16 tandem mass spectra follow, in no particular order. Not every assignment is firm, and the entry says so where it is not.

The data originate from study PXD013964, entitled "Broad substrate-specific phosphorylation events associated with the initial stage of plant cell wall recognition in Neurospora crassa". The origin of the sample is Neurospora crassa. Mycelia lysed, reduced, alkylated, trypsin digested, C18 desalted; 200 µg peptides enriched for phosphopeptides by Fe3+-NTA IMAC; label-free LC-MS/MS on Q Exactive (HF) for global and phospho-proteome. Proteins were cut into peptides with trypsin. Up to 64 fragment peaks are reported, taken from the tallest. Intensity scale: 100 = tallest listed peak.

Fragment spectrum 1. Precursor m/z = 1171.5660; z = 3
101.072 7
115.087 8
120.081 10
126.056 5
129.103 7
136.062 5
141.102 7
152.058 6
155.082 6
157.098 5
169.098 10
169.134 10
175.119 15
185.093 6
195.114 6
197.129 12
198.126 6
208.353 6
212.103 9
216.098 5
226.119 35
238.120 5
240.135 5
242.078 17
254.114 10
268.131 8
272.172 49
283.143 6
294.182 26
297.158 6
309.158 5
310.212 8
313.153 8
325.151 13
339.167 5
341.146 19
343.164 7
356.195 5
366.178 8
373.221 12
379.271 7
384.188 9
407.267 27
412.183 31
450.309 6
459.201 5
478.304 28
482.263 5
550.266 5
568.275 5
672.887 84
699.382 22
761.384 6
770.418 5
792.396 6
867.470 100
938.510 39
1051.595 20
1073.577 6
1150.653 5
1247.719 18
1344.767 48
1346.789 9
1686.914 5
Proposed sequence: DGS[Phospho]VAPSTITNFTETPQPSSAPPVLAPAPTQPTR
Match confidence: 0.50
Other candidates: DGSVAPS[Phospho]TITNFTETPQPSSAPPVLAPAPTQPTR (0.15); DGSVAPST[Phospho]ITNFTETPQPSSAPPVLAPAPTQPTR (0.10); DGSVAPSTITNFTET[Phospho]PQPSSAPPVLAPAPTQPTR (0.05)
Too few site-determining ions to place the modification firmly.
Fragment annotation, assuming the first:
m/z 175.119: y1
m/z 373.221: y3
m/z 699.382: y6
m/z 770.418: y7
m/z 867.470: y8
m/z 938.510: y9
m/z 1051.595: y10
m/z 1150.653: y11
m/z 1247.719: y12
m/z 1344.767: y13
m/z 672.887: y13(2+)
m/z 1686.914: y17
m/z 356.195: y3-NH3
m/z 242.078: b3-H3PO4
m/z 341.146: b4-H3PO4
m/z 412.183: b5-H3PO4
m/z 141.102: int AP-CO
m/z 157.098: int PS-CO
m/z 169.098: int AP
m/z 169.134: int PV-CO
m/z 185.093: int PS
m/z 195.114: int PP
m/z 197.129: int PV
m/z 198.126: int PQ-CO
m/z 216.098: int TN
m/z 226.119: int PQ
m/z 240.135: int APA
m/z 294.182: int PPV
m/z 310.212: int PVL
m/z 313.153: int QPS
m/z 343.164: int PSSA
m/z 407.267: int PPVL
m/z 478.304: int PPVLA
m/z 568.275: int PQPSSA
m/z 101.072: Q immonium
m/z 120.081: F immonium

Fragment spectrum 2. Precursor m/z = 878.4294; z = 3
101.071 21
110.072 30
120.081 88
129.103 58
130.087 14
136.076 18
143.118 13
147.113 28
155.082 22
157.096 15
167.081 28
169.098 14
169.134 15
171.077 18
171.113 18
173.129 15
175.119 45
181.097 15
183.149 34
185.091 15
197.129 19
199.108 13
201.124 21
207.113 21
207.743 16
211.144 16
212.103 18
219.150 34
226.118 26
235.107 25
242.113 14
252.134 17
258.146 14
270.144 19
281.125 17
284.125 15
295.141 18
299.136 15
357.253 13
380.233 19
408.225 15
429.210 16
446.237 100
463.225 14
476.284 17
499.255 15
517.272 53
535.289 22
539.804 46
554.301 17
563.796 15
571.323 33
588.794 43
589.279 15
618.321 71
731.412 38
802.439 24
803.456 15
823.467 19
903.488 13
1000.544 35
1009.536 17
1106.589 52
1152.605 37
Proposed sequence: FSIDTSVSAVTSAVTS[Phospho]PTALTAPSSR
Match confidence: 0.65
Other candidates: FSIDTSVSAVTSAVT[Phospho]SPTALTAPSSR (0.15)
Too few site-determining ions to place the modification firmly.
Fragment annotation, assuming the first:
m/z 175.119: y1
m/z 446.237: y4
m/z 517.272: y5
m/z 618.321: y6
m/z 731.412: y7
m/z 802.439: y8
m/z 903.488: y9
m/z 1000.544: y10
m/z 235.107: b2
m/z 463.225: b4
m/z 429.210: y4-NH3
m/z 499.255: y5-H2O
m/z 535.289: y11-H3PO4(2+)
m/z 207.113: a2
m/z 252.134: int PTA-H2O
m/z 258.146: int VSA
m/z 270.144: int PTA
m/z 120.081: F immonium

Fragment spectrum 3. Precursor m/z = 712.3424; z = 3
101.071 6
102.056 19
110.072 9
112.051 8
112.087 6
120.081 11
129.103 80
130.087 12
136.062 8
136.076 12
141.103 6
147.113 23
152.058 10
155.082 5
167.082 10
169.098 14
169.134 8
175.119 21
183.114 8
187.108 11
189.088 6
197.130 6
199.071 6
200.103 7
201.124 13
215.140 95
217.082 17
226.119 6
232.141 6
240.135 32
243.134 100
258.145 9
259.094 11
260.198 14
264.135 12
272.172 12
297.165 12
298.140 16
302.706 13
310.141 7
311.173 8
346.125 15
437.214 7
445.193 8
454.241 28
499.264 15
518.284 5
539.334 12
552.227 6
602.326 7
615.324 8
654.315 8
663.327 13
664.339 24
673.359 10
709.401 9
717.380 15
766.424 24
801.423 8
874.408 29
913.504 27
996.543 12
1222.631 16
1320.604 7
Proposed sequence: IEVSEEKPET[Phospho]PVAQEEIK
Match confidence: 0.90
Modifications: phosphorylation on T10
Cleavages seen: 7 of 17
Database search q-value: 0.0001
Species: Neurospora crassa
Residues the ladder does not order: I1-E2, V3-K7, P8-T10, P11-V12, A13-Q14
Fragment annotation:
m/z 147.113: y1
m/z 260.198: y2
m/z 518.284: y4
m/z 717.380: y6
m/z 913.504: y8
m/z 1320.604: y11
m/z 243.134: b2
m/z 129.103: y1-H2O
m/z 130.087: y1-NH3
m/z 996.543: y9-H3PO4
m/z 1222.631: y11-H3PO4
m/z 215.140: a2
m/z 346.125: int SEE
m/z 445.193: int EVSE
m/z 654.315: int PVAQEE
m/z 101.071: Q immonium
m/z 102.056: E immonium

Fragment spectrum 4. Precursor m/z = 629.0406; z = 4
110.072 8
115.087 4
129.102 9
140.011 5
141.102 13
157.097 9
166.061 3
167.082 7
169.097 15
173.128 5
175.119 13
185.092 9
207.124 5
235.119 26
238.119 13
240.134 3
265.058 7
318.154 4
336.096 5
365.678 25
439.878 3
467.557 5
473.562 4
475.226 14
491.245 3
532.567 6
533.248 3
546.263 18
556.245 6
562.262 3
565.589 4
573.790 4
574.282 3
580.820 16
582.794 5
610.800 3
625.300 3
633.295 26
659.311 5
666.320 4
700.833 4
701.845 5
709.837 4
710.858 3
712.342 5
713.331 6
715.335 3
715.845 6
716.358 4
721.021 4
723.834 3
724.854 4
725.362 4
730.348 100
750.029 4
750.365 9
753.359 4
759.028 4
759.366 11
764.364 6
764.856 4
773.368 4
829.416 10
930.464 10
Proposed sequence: APS[Phospho]PSRTEGEKEPHTVPSAGGGER
Match confidence: 0.80
Other candidates: APSPS[Phospho]RTEGEKEPHTVPSAGGGER (0.05)
Too few site-determining ions to place the modification firmly.
Species: Neurospora crassa
Fragment annotation, assuming the first:
m/z 175.119: y1
m/z 475.226: y5
m/z 238.119: y5(2+)
m/z 546.263: y6
m/z 633.295: y7
m/z 730.348: y8
m/z 365.678: y8(2+)
m/z 829.416: y9
m/z 930.464: y10
m/z 582.794: y12(2+)
m/z 169.097: b2
m/z 336.096: b3
m/z 712.342: y8-H2O
m/z 573.790: y12-H2O(2+)
m/z 574.282: y12-NH3(2+)
m/z 141.102: a2
m/z 157.097: int PS-CO
m/z 167.082: int PS-H2O
m/z 185.092: int PS
m/z 207.124: int PH-CO
m/z 235.119: int PH
m/z 265.058: int PS[Phospho]
m/z 110.072: H immonium

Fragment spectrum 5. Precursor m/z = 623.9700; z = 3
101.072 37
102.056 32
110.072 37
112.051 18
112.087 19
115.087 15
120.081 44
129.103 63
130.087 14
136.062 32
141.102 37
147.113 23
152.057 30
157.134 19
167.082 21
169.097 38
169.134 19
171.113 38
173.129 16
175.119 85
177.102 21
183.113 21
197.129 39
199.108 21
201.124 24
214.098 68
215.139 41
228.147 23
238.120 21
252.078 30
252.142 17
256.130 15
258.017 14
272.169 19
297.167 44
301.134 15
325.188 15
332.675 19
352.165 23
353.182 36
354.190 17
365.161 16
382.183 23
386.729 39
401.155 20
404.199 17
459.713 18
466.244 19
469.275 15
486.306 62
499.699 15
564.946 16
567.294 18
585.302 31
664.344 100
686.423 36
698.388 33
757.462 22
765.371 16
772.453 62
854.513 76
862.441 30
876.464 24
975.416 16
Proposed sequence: RAS[Phospho]PHGDSQPASIPITR
Match confidence: 0.99
Modifications: phosphorylation on S3
Cleavages seen: 7 of 16
Species: Neurospora crassa
Residues the ladder does not order: R1-A2, S3-D7, S8-Q9, S12-I13, P14-T16
Fragment annotation:
m/z 175.119: y1
m/z 486.306: y4
m/z 686.423: y6
m/z 757.462: y7
m/z 854.513: y8
m/z 228.147: b2
m/z 401.155: b7(2+)
m/z 469.275: y4-NH3
m/z 297.167: b3-H3PO4
m/z 352.165: b7-H3PO4(2+)
m/z 459.713: b9-H3PO4(2+)
m/z 499.699: b9-H2O(2+)
m/z 238.120: int PAS-H2O
m/z 256.130: int PAS
m/z 101.072: Q immonium
m/z 110.072: H immonium
m/z 112.087: R-NH3 immonium

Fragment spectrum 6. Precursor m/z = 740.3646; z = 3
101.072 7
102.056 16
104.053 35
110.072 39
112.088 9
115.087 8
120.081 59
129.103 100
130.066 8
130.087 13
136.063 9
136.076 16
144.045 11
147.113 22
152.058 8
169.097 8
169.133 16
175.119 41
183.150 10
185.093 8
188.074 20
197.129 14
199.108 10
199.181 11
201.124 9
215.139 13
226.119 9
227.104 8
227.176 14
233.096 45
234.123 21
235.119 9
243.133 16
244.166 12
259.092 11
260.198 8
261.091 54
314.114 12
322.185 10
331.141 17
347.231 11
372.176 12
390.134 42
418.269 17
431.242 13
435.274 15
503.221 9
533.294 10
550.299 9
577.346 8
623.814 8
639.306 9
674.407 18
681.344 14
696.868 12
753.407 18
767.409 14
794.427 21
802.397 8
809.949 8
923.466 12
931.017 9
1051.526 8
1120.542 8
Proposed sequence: MEELLLAISRES[Phospho]PHDASLK
Match confidence: 0.90
Other candidates: MEELLLAIS[Phospho]RESPHDASLK (0.10)
Too few site-determining ions to place the modification firmly.
Modifications: phosphorylation on S12
Cleavages seen: 10 of 18
Species: Neurospora crassa
Residues the ladder does not order: M1-E2, L6-S12, P13-H14
Fragment annotation, assuming the first:
m/z 147.113: y1
m/z 260.198: y2
m/z 347.231: y3
m/z 418.269: y4
m/z 533.294: y5
m/z 767.409: y7
m/z 802.397: y14(2+)
m/z 261.091: b2
m/z 390.134: b3
m/z 503.221: b4
m/z 129.103: y1-H2O
m/z 130.087: y1-NH3
m/z 201.124: y4-NH3(2+)
m/z 696.868: y13-H3PO4(2+)
m/z 753.407: y14-H3PO4(2+)
m/z 809.949: y15-H3PO4(2+)
m/z 931.017: y17-H3PO4(2+)
m/z 233.096: a2
m/z 372.176: int EEL
m/z 102.056: E immonium
m/z 104.053: M immonium
m/z 110.072: H immonium
m/z 112.088: R-NH3 immonium

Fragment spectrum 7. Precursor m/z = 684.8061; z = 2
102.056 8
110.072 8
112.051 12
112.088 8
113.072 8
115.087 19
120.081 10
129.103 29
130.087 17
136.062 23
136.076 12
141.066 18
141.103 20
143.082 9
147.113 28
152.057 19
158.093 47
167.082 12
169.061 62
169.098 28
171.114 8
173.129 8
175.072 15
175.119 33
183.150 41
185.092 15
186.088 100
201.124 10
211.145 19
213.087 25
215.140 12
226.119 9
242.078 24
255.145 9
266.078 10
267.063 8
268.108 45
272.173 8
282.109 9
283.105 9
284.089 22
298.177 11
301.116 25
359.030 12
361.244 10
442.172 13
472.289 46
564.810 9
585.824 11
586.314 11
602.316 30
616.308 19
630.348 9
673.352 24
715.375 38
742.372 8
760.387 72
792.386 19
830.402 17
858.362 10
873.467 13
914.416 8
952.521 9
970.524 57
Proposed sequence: NADPLSAGS[Phospho]DTLK
Match confidence: 0.95
Modifications: phosphorylation on S9
Cleavages seen: 5 of 12
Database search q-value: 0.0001
Species: Neurospora crassa
Residues the ladder does not order: N1-A2, P4-L5, S6-D10, T11-L12
Fragment annotation:
m/z 147.113: y1
m/z 361.244: y3
m/z 858.362: y8
m/z 186.088: b2
m/z 301.116: b3
m/z 129.103: y1-H2O
m/z 130.087: y1-NH3
m/z 602.316: y6-H3PO4
m/z 673.352: y7-H3PO4
m/z 760.387: y8-H3PO4
m/z 873.467: y9-H3PO4
m/z 970.524: y10-H3PO4
m/z 169.061: b2-NH3
m/z 283.105: b3-H2O
m/z 284.089: b3-NH3
m/z 158.093: a2
m/z 298.177: int PLS

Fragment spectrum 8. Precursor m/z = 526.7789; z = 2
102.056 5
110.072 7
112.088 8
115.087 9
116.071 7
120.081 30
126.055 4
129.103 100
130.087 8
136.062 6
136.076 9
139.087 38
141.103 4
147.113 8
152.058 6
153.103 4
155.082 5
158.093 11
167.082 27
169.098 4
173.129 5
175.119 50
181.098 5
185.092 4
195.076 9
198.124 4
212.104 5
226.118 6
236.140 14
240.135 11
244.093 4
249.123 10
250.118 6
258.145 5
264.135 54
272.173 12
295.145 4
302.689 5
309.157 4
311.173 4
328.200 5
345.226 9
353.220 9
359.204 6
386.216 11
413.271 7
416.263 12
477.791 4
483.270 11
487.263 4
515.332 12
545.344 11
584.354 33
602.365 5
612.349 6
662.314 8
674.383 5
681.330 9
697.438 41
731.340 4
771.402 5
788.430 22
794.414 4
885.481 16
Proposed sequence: [Acetyl]-SKIS[Phospho]VAAVR
Match confidence: 0.99
Modifications: acetylation on the N-terminus and phosphorylation on S4
Cleavages seen: 5 of 8
Species: Neurospora crassa
Residues the ladder does not order: S1-K2, I3-S4, A7-V8
Fragment annotation:
m/z 175.119: y1
m/z 345.226: y3
m/z 416.263: y4
m/z 515.332: y5
m/z 258.145: b2
m/z 158.093: y1-NH3
m/z 328.200: y3-NH3
m/z 584.354: y6-H3PO4
m/z 697.438: y7-H3PO4
m/z 413.271: y8-H3PO4(2+)
m/z 240.135: b2-H2O
m/z 353.220: b3-H2O
m/z 102.056: a1
m/z 477.791: p-H3PO4(2+)
m/z 112.088: R-NH3 immonium

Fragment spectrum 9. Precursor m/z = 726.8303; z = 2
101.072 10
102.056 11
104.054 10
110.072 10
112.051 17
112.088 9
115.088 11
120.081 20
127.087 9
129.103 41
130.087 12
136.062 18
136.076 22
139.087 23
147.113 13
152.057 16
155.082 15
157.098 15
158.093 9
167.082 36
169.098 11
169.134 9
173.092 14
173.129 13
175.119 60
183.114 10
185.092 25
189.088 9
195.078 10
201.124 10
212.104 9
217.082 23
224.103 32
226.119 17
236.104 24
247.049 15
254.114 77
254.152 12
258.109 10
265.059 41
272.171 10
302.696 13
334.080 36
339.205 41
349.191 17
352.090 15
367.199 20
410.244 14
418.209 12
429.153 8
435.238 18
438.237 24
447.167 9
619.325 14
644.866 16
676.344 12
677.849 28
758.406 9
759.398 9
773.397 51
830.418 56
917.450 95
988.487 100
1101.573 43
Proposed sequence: S[Phospho]PSLASGPGPSPYR
Match confidence: 0.90
Other candidates: SPS[Phospho]LASGPGPSPYR (0.10)
Too few site-determining ions to place the modification firmly.
Modifications: phosphorylation on S1
Cleavages seen: 10 of 13
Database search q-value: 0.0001
Species: Neurospora crassa
Residues the ladder does not order: S1-P2, P10-S11, P12-Y13
Fragment annotation, assuming the first:
m/z 175.119: y1
m/z 435.238: y3
m/z 619.325: y5
m/z 676.344: y6
m/z 773.397: y7
m/z 830.418: y8
m/z 917.450: y9
m/z 988.487: y10
m/z 1101.573: y11
m/z 265.059: b2
m/z 352.090: b3
m/z 158.093: y1-NH3
m/z 418.209: y3-NH3
m/z 167.082: b2-H3PO4
m/z 247.049: b2-H2O
m/z 254.114: b3-H3PO4
m/z 334.080: b3-H2O
m/z 367.199: b4-H3PO4
m/z 447.167: b4-H2O
m/z 438.237: b5-H3PO4
m/z 677.849: p-H3PO4(2+)
m/z 127.087: int GP-CO
m/z 155.082: int GP
m/z 157.098: int PS-CO
m/z 173.129: int SL-CO
m/z 183.114: int SL-H2O
m/z 185.092: int PS
m/z 201.124: int SL
m/z 212.104: int GPG
m/z 112.088: R-NH3 immonium
m/z 136.076: Y immonium

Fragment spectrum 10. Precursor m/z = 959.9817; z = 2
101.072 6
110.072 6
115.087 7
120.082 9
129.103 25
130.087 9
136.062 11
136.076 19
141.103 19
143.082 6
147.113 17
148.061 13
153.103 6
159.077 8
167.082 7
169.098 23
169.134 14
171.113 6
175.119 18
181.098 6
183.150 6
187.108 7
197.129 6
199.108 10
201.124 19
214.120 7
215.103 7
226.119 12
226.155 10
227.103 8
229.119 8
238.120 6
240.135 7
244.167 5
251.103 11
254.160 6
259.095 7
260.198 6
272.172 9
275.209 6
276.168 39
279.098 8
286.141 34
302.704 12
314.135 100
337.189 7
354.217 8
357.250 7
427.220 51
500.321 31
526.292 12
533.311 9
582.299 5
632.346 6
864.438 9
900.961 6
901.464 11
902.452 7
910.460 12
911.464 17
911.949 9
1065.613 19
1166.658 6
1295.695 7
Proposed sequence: [Acetyl]-GDVLVETPASVT[Phospho]QPQKK
Match confidence: 0.55
Other candidates: [Acetyl]-GDVLVETPAS[Phospho]VTQPQKK (0.40)
Too few site-determining ions to place the modification firmly.
Species: Neurospora crassa
Fragment annotation, assuming the first:
m/z 147.113: y1
m/z 275.209: y2
m/z 500.321: y4
m/z 582.299: y10(2+)
m/z 910.460: y16(2+)
m/z 314.135: b3
m/z 427.220: b4
m/z 526.292: b5
m/z 129.103: y1-H2O
m/z 130.087: y1-NH3
m/z 1065.613: y10-H3PO4
m/z 533.311: y10-H3PO4(2+)
m/z 1166.658: y11-H3PO4
m/z 1295.695: y12-H3PO4
m/z 901.464: y16-H2O(2+)
m/z 286.141: a3
m/z 354.217: int PQK
m/z 101.072: Q immonium

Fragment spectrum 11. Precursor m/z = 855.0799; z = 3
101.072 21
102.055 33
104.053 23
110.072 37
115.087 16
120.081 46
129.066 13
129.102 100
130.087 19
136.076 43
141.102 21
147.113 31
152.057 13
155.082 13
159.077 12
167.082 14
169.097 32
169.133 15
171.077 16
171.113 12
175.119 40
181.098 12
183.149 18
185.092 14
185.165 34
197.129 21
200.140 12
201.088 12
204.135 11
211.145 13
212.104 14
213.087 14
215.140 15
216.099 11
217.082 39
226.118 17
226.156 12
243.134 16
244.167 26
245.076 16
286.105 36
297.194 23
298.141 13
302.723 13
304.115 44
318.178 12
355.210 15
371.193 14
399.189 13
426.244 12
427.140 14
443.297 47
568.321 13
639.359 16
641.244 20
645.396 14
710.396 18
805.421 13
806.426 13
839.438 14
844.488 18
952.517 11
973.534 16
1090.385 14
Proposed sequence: TDSLPTPKDEPS[Phospho]LEEAQTTPAKK
Match confidence: 0.60
Other candidates: TDSLPT[Phospho]PKDEPSLEEAQTTPAKK (0.25)
Too few site-determining ions to place the modification firmly.
Species: Neurospora crassa
Fragment annotation, assuming the first:
m/z 147.113: y1
m/z 443.297: y4
m/z 645.396: y6
m/z 844.488: y8
m/z 973.534: y9
m/z 217.082: b2
m/z 304.115: b3
m/z 129.102: y1-H2O
m/z 130.087: y1-NH3
m/z 286.105: b3-H2O
m/z 399.189: b4-H2O
m/z 297.194: int PAK
m/z 371.193: int TTPA
m/z 101.072: Q immonium
m/z 102.055: E immonium

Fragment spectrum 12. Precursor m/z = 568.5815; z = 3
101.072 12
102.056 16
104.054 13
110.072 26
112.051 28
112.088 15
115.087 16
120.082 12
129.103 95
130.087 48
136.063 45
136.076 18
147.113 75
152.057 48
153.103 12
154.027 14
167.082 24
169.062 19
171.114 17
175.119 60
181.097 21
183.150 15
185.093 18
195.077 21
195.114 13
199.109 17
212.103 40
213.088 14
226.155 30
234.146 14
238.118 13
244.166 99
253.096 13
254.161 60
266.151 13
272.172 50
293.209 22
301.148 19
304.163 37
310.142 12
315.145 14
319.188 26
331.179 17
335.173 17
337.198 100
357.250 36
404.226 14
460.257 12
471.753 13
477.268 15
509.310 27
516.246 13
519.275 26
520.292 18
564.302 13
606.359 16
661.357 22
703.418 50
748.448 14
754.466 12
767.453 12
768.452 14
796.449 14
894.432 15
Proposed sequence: DPS[Phospho]PSHDINPSTAASK
Match confidence: 0.70
Other candidates: DPSPS[Phospho]HDINPSTAASK (0.20)
Too few site-determining ions to place the modification firmly.
Species: Neurospora crassa
Fragment annotation, assuming the first:
m/z 147.113: y1
m/z 234.146: y2
m/z 477.268: y5
m/z 564.302: y6
m/z 661.357: y7
m/z 331.179: y7(2+)
m/z 213.088: b2
m/z 129.103: y1-H2O
m/z 130.087: y1-NH3
m/z 195.077: b2-H2O
m/z 185.093: a2
m/z 110.072: H immonium

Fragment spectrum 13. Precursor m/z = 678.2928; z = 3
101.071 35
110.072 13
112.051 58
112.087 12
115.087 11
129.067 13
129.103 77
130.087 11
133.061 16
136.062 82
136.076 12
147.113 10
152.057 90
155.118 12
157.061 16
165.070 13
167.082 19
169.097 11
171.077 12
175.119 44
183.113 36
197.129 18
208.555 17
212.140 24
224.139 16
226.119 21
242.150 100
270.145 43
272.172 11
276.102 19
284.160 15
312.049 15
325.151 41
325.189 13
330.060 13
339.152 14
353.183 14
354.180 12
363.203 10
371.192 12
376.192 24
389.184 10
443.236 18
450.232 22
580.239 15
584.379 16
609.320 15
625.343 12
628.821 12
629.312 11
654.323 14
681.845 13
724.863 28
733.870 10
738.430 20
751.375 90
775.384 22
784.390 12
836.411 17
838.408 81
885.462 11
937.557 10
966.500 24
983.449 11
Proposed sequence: SS[Phospho]LTS[Phospho]GSSSIKSPGFSTSR
Match confidence: 0.25
Other candidates: S[Phospho]SLTS[Phospho]GSSSIKSPGFSTSR (0.20); SS[Phospho]LTSGS[Phospho]SSIKSPGFSTSR (0.15); S[Phospho]SLTSGS[Phospho]SSIKSPGFSTSR (0.10)
Too few site-determining ions to place the modification firmly.
Fragment annotation, assuming the first:
m/z 175.119: y1
m/z 363.203: y3
m/z 450.232: y4
m/z 654.323: y6
m/z 751.375: y7
m/z 376.192: y7(2+)
m/z 838.408: y8
m/z 966.500: y9
m/z 733.870: y15-H3PO4(2+)
m/z 784.390: y16-H3PO4(2+)
m/z 157.061: b2-H3PO4
m/z 270.145: b3-H3PO4
m/z 371.192: b4-H3PO4
m/z 389.184: int SPGF
m/z 112.087: R-NH3 immonium

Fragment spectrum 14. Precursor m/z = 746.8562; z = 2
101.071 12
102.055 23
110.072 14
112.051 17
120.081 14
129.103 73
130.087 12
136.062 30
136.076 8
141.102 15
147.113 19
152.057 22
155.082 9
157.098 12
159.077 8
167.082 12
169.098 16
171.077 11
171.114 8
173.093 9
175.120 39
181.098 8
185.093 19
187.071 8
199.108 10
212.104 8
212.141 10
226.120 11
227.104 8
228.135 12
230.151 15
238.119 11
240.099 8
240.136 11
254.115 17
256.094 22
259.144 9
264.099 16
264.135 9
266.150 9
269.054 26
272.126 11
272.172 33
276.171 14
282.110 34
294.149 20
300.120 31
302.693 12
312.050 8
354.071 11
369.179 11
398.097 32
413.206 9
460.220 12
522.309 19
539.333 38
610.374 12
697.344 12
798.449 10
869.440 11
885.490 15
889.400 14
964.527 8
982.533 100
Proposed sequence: ST[Phospho]ELPSSTAPPAVR
Match confidence: 0.65
Other candidates: S[Phospho]TELPSSTAPPAVR (0.35)
Too few site-determining ions to place the modification firmly.
Species: Neurospora crassa
Fragment annotation, assuming the first:
m/z 175.120: y1
m/z 539.333: y5
m/z 610.374: y6
m/z 798.449: y8
m/z 885.490: y9
m/z 982.533: y10
m/z 269.054: b2
m/z 398.097: b3
m/z 522.309: y5-NH3
m/z 964.527: y10-H2O
m/z 171.077: b2-H3PO4
m/z 300.120: b3-H3PO4
m/z 413.206: b4-H3PO4
m/z 254.115: int PSS-H2O
m/z 266.150: int APP
m/z 272.126: int PSS
m/z 102.055: E immonium

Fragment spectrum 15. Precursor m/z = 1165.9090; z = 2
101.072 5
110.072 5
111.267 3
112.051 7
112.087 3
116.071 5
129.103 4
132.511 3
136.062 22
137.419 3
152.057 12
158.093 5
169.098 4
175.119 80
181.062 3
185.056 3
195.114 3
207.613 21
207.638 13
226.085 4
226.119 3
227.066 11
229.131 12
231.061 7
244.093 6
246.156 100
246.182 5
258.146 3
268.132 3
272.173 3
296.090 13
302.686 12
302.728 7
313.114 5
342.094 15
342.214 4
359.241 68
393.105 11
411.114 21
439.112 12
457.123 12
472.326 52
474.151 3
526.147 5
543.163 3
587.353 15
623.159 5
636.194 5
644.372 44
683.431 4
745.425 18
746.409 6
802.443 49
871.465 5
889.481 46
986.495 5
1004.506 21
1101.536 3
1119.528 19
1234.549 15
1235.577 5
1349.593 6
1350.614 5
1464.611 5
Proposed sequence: [Gln->pyro-Glu]-QDDDQS[Phospho]DDDDDDSGTGDIIAR
Match confidence: 0.99
Modifications: cyclisation to pyroglutamate on the N-terminus and phosphorylation on S6
Cleavages seen: 17 of 20
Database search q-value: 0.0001
Species: Neurospora crassa
Residues the ladder does not order: Q1-D2, Q5-D7
Fragment annotation:
m/z 175.119: y1
m/z 246.156: y2
m/z 359.241: y3
m/z 472.326: y4
m/z 587.353: y5
m/z 644.372: y6
m/z 745.425: y7
m/z 802.443: y8
m/z 889.481: y9
m/z 1004.506: y10
m/z 1119.528: y11
m/z 1234.549: y12
m/z 1349.593: y13
m/z 1464.611: y14
m/z 227.066: b2
m/z 342.094: b3
m/z 457.123: b4
m/z 158.093: y1-NH3
m/z 229.131: y2-NH3
m/z 342.214: y3-NH3
m/z 871.465: y9-H2O
m/z 986.495: y10-H2O
m/z 1101.536: y11-H2O
m/z 439.112: b4-H2O
m/z 231.061: int DD
m/z 244.093: int DQ
m/z 474.151: int DDDQ
m/z 101.072: Q immonium
m/z 112.087: R-NH3 immonium

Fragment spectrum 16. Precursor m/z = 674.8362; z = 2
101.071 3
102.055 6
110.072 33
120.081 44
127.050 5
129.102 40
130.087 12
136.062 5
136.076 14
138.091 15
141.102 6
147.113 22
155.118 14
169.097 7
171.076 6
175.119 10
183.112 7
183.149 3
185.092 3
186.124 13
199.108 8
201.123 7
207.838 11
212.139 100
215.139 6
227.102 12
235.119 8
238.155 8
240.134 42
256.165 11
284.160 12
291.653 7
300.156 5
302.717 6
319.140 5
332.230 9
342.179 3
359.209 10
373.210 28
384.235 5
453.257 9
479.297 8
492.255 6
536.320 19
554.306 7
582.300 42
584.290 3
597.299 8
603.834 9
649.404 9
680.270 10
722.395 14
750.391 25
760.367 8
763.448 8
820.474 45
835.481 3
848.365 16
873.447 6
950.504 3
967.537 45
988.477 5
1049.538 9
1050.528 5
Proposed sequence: TS[Phospho]IFGNLGFGKK
Match confidence: 0.60
Other candidates: T[Phospho]SIFGNLGFGKK (0.40)
Too few site-determining ions to place the modification firmly.
Species: Neurospora crassa
Fragment annotation, assuming the first:
m/z 147.113: y1
m/z 332.230: y3
m/z 479.297: y4
m/z 536.320: y5
m/z 649.404: y6
m/z 763.448: y7
m/z 820.474: y8
m/z 967.537: y9
m/z 129.102: y1-H2O
m/z 130.087: y1-NH3
m/z 950.504: y9-NH3
m/z 171.076: b2-H3PO4
m/z 284.160: b3-H3PO4
m/z 319.140: int FGN
m/z 342.179: int GNLG
m/z 120.081: F immonium